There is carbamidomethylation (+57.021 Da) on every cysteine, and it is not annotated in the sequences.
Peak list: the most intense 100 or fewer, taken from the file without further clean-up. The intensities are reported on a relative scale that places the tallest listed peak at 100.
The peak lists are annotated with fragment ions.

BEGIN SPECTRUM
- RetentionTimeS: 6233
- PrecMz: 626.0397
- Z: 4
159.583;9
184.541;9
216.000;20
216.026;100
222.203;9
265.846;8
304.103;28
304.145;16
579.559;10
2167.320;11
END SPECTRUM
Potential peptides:
  GDSAYLSGDVLVMDELGYMYFR, 60%

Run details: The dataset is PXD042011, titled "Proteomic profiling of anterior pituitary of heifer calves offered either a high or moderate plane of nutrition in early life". Species sampled: Bos taurus. Recorded for this sample: material: anterior pituitary; treatment: high plane of nutrition; time: 21 weeks of age. Peptides were produced with trypsin as the protease. Instrument = Q Exactive HF; fragmentation = HCD.